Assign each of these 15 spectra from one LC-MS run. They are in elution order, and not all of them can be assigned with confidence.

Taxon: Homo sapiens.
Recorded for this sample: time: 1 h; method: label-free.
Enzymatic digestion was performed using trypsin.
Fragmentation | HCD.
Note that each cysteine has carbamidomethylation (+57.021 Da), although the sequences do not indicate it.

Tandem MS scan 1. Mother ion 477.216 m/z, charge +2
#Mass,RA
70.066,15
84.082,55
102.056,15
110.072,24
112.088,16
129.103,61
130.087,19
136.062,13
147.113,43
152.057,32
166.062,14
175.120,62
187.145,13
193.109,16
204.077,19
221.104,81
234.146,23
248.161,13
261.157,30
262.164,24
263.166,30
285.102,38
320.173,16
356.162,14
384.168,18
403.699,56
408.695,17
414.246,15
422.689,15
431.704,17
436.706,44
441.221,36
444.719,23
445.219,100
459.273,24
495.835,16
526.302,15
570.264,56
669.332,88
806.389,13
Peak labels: 175.12 = y1, 441.22 = y3, 570.26 = y4, 669.33 = y5, 806.39 = y6, 403.70 = y6²⁺, 285.10 = b2, 384.17 = b3, 221.10 = b2-CH4SO, 320.17 = b3-CH4SO, 445.22 = precursor-CH4SO²⁺, 102.06 = imm E, 110.07 = imm H, 112.09 = imm R-NH3
Peptide: M[+15.9949]HVEHER
Conf.: 0.99
Runners-up: none
Chemical formula: C38H60N14O13S | Bonds covered: 5 of 6 | Order not fixed by the main ion series: H5-E6

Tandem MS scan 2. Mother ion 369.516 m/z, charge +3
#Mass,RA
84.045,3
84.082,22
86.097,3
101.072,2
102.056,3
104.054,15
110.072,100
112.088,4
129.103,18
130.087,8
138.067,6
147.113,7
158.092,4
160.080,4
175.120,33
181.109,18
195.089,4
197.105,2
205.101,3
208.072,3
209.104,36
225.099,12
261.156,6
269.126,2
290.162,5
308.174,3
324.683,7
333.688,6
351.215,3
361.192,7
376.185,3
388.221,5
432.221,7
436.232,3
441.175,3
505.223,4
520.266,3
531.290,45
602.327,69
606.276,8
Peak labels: 147.11 = y1, 333.69 = y5²⁺, 225.10 = b2, 441.18 = b4, 129.10 = y1-H2O, 130.09 = y1-NH3, 324.68 = y5-H2O²⁺, 197.11 = a2, 520.27 = int ERPH, 84.05 = imm E-H2O, 84.08 = imm K-NH3, 102.06 = imm E, 110.07 = imm H, 112.09 = imm R-NH3
Peptide: SHTDERPHK
Conf.: 0.90
Runners-up: none
Chemical formula: C45H71N17O16 | Bonds covered: 3 of 8 | Order not fixed by the main ion series: S1-H2, T3-D4, E5-H8

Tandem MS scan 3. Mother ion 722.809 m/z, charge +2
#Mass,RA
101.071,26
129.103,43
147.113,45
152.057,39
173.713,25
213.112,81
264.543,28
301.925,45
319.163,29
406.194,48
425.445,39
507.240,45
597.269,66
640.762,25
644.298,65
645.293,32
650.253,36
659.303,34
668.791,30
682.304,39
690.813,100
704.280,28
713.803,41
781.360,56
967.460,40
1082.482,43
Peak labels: 147.11 = y1, 319.16 = y3, 406.19 = y4, 507.24 = y5, 644.30 = y6, 781.36 = y7, 967.46 = y9, 1082.48 = y10, 129.10 = y1-H2O, 597.27 = y11-NH3²⁺, 640.76 = b12-H2O²⁺, 690.81 = precursor-CH4SO²⁺, 713.80 = precursor-H2O²⁺, 101.07 = imm Q
Peptide: M[+15.9949]SQDSVHHTSGDK
Conf.: 0.99
Runners-up: none
Chemical formula: C56H89N19O24S | Bonds covered: 8 of 12 | Order not fixed by the main ion series: M1-Q3, S5-V6, G11-D12

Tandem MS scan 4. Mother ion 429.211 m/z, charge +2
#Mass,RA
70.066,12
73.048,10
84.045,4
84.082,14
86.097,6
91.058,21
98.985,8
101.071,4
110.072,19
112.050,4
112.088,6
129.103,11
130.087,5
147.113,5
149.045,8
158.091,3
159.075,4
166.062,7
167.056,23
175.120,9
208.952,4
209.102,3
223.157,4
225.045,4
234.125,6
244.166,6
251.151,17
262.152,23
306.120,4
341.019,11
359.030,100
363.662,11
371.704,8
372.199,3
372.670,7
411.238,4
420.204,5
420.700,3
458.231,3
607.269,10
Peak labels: 175.12 = y1, 262.15 = y2, 607.27 = y5, 372.67 = y6²⁺, 251.15 = b2, 158.09 = y1-NH3, 363.66 = y6-H2O²⁺, 223.16 = a2, 420.20 = precursor-H2O²⁺, 420.70 = precursor-NH3²⁺, 84.05 = imm E-H2O, 86.10 = imm L/I, 110.07 = imm H, 112.09 = imm R-NH3
Peptide: LHTEDSR
Conf.: 0.95
Runners-up: none
Chemical formula: C34H56N12O14 | Bonds covered: 4 of 6 | Order not fixed by the main ion series: T3-D5

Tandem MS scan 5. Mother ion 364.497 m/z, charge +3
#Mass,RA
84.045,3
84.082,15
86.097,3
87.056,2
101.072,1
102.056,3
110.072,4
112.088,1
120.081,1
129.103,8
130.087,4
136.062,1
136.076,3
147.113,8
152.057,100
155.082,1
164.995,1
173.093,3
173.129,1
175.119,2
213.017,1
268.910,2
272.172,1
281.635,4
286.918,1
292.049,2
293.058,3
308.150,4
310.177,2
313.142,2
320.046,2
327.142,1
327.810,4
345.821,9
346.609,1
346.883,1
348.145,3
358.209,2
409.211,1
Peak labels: 147.11 = y1, 310.18 = y2, 281.64 = y4²⁺, 129.10 = y1-H2O, 130.09 = y1-NH3, 173.09 = a2, 84.05 = imm E-H2O, 84.08 = imm K-NH3, 87.06 = imm N, 101.07 = imm Q, 102.06 = imm E, 110.07 = imm H, 136.08 = imm Y
Peptide: AENQSHDYK
Conf.: 0.90
Runners-up: none
Chemical formula: C45H66N14O18 | Bonds covered: 3 of 8 | Order not fixed by the main ion series: A1-S5, H6-D7

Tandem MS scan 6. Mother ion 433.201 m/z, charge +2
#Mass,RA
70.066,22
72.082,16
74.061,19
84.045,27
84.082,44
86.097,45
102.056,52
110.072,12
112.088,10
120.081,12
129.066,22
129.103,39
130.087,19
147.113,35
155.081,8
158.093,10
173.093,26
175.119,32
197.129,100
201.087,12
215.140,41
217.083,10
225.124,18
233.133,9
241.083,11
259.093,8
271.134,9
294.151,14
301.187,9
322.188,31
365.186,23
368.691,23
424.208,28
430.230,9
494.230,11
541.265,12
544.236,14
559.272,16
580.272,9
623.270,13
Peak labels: 147.11 = y1, 294.15 = y2, 365.19 = y3, 494.23 = y4, 623.27 = y5, 129.10 = y1-H2O, 130.09 = y1-NH3, 301.19 = y3-CH4SO, 430.23 = y4-CH4SO, 559.27 = y5-CH4SO, 225.12 = b2-H2O, 102.06 = a1, 215.14 = a2, 84.05 = imm E-H2O, 84.08 = imm K-NH3, 86.10 = imm L/I
Peptide: EIEEAM[+15.9949]K
Conf.: 0.99
Runners-up: none
Chemical formula: C35H60N8O15S | Bonds covered: 5 of 6 | Order not fixed by the main ion series: E1-I2

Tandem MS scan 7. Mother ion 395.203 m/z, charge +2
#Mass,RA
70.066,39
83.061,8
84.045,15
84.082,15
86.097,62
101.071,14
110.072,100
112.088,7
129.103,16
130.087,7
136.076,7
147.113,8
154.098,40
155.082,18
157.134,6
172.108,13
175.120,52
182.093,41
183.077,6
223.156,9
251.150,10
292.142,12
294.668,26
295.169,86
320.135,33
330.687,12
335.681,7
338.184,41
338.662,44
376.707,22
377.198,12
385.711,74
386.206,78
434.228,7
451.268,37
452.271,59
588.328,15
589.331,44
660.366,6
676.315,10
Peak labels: 147.11 = y1, 377.20 = y3, 676.32 = y6, 338.66 = y6²⁺, 129.10 = y1-H2O, 130.09 = y1-NH3, 70.07 = imm P, 84.05 = imm E-H2O, 84.08 = imm K-NH3, 86.10 = imm L/I
Peptide: LPSDTEK
Conf.: 0.55
Runners-up: LPEDSTK [0.05]; none of these [0.40]
More than one sequence is compatible with the scan.

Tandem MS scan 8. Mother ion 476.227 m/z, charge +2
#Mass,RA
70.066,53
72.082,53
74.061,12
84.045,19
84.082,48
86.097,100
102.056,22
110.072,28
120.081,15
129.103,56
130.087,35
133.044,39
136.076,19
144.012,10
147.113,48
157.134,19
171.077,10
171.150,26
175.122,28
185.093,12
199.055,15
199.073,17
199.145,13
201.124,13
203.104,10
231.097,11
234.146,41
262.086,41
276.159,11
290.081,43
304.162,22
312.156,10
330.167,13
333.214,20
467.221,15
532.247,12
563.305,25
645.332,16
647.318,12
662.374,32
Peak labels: 147.11 = y1, 234.15 = y2, 333.21 = y3, 563.31 = y5, 662.37 = y6, 290.08 = b2, 129.10 = y1-H2O, 130.09 = y1-NH3, 133.04 = a1, 262.09 = a2, 467.22 = precursor-H2O²⁺, 312.16 = int EVT-H2O, 330.17 = int EVT, 72.08 = imm V, 74.06 = imm T, 84.05 = imm E-H2O, 84.08 = imm K-NH3, 102.06 = imm E
Peptide: CEVTEVSK
Conf.: 0.99
Runners-up: none
Chemical formula: C38H66N10O16S | Bonds covered: 5 of 7 | Order not fixed by the main ion series: C1-E2, T4-E5

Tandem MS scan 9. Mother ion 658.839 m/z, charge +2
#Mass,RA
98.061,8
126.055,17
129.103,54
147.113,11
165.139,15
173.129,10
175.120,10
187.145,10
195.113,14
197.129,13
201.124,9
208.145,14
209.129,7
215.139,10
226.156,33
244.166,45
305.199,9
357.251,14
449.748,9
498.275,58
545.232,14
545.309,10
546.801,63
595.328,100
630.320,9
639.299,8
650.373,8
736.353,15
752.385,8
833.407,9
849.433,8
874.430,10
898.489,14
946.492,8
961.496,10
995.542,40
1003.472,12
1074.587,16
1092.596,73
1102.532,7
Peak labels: 147.11 = y1, 545.31 = y6, 874.43 = y9, 1003.47 = y10, 1102.53 = y11, 215.14 = b2, 129.10 = y1-H2O, 197.13 = b2-H2O, 187.15 = a2
Peptide: ITVEDDVGGVQGK
Conf.: 0.90
Runners-up: none
Chemical formula: C55H93N15O22 | Bonds covered: 5 of 12 | Order not fixed by the main ion series: I1-T2, D5-V7, G8-G12
Further peaks fit a co-eluting peptide: KPPPPEVTDLPK, 2+, precursor 659.37. Ions: 226.16 = b2, 244.17 = y2, 357.25 = y3, 898.49 = y8, 961.50 = b9, 995.54 = y9, 1074.59 = b10, 1092.60 = y10

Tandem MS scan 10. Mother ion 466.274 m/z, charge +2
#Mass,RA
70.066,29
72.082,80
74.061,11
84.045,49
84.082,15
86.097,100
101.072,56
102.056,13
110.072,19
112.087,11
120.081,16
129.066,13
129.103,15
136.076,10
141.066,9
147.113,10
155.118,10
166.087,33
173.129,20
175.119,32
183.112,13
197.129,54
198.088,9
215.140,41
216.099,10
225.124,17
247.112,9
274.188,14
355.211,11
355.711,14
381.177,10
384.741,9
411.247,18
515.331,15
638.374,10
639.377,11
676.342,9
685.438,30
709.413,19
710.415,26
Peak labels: 175.12 = y1, 515.33 = y4, 685.44 = y6, 247.11 = b2, 183.11 = b2-CH4SO, 72.08 = imm V, 86.10 = imm L/I, 112.09 = imm R-NH3
Peptide: VM[+15.9949]GILINR
Conf.: 0.90
Runners-up: none
Chemical formula: C40H74N12O11S | Bonds covered: 3 of 7 | Order not fixed by the main ion series: V1-M2, G3-I4, L5-N7

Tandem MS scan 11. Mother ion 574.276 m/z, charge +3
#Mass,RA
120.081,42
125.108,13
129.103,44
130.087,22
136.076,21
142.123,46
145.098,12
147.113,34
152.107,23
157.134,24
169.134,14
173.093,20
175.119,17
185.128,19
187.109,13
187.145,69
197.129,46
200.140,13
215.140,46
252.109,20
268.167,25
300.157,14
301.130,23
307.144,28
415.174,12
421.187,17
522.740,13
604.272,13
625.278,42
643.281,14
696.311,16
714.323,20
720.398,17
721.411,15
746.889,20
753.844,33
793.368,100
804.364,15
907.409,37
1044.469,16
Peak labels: 147.11 = y1, 307.14 = y2, 421.19 = y3, 625.28 = y5, 696.31 = y6, 793.37 = y7, 907.41 = y8, 1044.47 = y9, 522.74 = y9²⁺, 604.27 = y10²⁺, 753.84 = y13²⁺, 804.36 = y14²⁺, 215.14 = b2, 129.10 = y1-H2O, 130.09 = y1-NH3, 197.13 = b2-H2O, 268.17 = b3-H2O, 187.15 = a2, 145.10 = int TA-CO, 157.13 = int AL-CO, 173.09 = int TA, 185.13 = int AL, 252.11 = int HN, 300.16 = int ALD, 301.13 = int YH, 415.17 = int YHN, 120.08 = imm F, 136.08 = imm Y
Peptide: LTALDYHNPAGFNCK
Conf.: 0.99
Runners-up: none
Chemical formula: C76H113N21O23S | Bonds covered: 11 of 14 | Order not fixed by the main ion series: A3-D5, G11-F12

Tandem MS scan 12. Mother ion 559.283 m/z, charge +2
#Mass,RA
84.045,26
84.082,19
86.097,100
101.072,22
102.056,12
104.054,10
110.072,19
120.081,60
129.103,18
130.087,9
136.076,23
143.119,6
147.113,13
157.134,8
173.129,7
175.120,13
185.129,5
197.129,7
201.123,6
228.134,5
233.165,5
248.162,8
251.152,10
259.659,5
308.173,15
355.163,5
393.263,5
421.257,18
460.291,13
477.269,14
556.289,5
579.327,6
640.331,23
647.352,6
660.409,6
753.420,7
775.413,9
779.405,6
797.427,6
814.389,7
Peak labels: 147.11 = y1, 259.66 = y4²⁺, 647.35 = y5, 228.13 = b2, 129.10 = y1-H2O, 130.09 = y1-NH3, 101.07 = a1, 84.05 = imm E-H2O, 84.08 = imm K-NH3, 102.06 = imm E
Peptide: QVENETRNK
Conf.: 0.55
Runners-up: QVQDESQRK [0.30]
More than one sequence is compatible with the scan.

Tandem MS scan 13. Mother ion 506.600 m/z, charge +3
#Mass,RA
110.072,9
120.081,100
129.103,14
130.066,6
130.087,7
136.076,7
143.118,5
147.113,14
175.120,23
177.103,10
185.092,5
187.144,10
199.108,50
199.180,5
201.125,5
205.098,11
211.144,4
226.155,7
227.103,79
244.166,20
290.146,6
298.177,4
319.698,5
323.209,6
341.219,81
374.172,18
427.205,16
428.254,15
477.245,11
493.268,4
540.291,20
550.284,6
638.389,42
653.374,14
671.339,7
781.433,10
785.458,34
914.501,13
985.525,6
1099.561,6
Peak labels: 175.12 = y1, 290.15 = y2, 427.21 = y3, 540.29 = y4, 653.37 = y5, 781.43 = y6, 985.53 = y8, 493.27 = y8²⁺, 1099.56 = y9, 550.28 = y9²⁺, 205.10 = b2, 177.10 = a2, 110.07 = imm H, 120.08 = imm F
Peptide: FGTLNGFQILHDR
Conf.: 0.99
Runners-up: none
Chemical formula: C69H104N20O19 | Bonds covered: 9 of 12 | Order not fixed by the main ion series: F1-G2, T3-L4, G6-F7

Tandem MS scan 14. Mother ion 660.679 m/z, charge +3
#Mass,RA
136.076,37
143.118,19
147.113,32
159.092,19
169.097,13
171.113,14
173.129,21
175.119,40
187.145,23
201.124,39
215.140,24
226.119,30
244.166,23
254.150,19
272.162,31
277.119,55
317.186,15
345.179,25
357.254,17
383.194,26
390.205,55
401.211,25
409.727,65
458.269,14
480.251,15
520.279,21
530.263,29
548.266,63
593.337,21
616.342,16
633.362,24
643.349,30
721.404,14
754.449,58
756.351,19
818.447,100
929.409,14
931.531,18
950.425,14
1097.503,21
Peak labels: 147.11 = y1, 480.25 = y4, 593.34 = y5, 818.45 = y7, 409.73 = y7²⁺, 931.53 = y8, 345.18 = b4, 950.43 = b10, 754.45 = y7-CH4SO, 401.21 = y7-NH3²⁺
Peptide: TSGVVTSCTGVLPQLSM[+15.9949]VK
Conf.: 0.90
Runners-up: none
Chemical formula: C83H146N22O29S2 | Bonds covered: 7 of 18 | Order not fixed by the main ion series: T1-V4, V5-G10, P13-Q14, S16-V18

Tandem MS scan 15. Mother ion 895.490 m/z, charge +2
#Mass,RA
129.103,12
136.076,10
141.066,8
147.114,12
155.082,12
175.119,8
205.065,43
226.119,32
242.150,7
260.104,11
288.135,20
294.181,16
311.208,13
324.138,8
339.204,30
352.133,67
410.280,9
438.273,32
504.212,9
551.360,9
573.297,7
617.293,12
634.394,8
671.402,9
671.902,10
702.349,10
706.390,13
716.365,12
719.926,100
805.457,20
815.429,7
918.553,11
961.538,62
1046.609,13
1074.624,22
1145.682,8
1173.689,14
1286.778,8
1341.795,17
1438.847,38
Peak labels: 147.11 = y1, 961.54 = y9, 1074.62 = y10, 1173.69 = y11, 1286.78 = y12, 504.21 = b5, 617.29 = b6, 716.37 = b7, 129.10 = y1-H2O, 805.46 = y16-NH3²⁺, 226.12 = int PGA, 242.15 = int GAL, 339.20 = int PGAL, 438.27 = int PGALV, 551.36 = int PGALVI, 136.08 = imm Y
Peptide: YDPGALVIPFSGALELK
Conf.: 0.45
Runners-up: M[+15.9949]GFPPGAAQALVLQVFK [0.45]
More than one sequence is compatible with the scan.